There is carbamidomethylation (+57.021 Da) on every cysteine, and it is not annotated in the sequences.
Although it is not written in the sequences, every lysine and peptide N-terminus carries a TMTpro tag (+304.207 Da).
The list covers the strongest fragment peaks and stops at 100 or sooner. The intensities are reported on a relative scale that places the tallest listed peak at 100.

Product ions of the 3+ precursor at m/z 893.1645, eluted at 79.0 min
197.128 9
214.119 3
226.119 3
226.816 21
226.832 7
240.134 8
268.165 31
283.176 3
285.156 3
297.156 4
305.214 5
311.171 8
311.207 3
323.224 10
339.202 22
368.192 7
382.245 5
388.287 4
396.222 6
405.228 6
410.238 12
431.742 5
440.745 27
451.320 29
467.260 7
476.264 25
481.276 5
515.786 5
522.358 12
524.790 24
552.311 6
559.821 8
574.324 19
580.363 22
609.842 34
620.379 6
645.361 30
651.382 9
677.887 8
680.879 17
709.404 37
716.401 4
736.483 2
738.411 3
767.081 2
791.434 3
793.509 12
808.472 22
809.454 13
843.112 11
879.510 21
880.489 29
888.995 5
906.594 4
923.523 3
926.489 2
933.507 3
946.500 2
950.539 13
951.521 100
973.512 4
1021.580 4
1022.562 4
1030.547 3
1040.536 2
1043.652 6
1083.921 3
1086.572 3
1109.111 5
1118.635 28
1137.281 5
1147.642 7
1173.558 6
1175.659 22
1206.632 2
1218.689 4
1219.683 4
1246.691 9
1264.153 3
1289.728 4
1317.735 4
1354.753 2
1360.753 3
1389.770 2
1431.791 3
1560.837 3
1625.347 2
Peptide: W(kyn)GVSAAAPVAAAAAGPAAAVEEK
Probability correct: 0.90
Precursor error: -0.6 ppm; Intensity explained: 59%; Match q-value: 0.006; Protein match: Large ribosomal subunit protein bL12 (rplL, Q6MJ06); Protein's organism: Bdellovibrio bacteriovorus; Stretches of unproven order: W1-G2, P8-V9
Peaks accounted for:
197.128 internal PV
214.119 internal AAA
226.119 internal AGP
240.134 internal AAP
268.165 internal APV
285.156 internal AAAA
297.156 internal AAGP
305.214 whole tag
311.171 internal AAAP
339.202 internal AAPV
396.222 y4-17^2+
410.238 internal PVAAA
431.742 y5-17^2+
451.320 y1
467.260 y6-17^2+
481.276 internal PVAAAA
552.311 b2
559.821 y8^2+
580.363 y2
651.382 b3
709.404 y3
738.411 b4
791.434 b5-18
808.472 y4
809.454 b5
879.510 y5
880.489 b6
923.523 a7
933.507 b7-18
950.539 y6
951.521 b7
1021.580 y7
1118.635 y8
1147.642 b9
1175.659 y9
1218.689 b10
1219.683 b10 M+1
1246.691 y10
1289.728 b11
1317.735 y11
1360.753 b12
1431.791 b13

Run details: The peptides come from proteins digested with trypsin. Instrument: Orbitrap Fusion Lumos.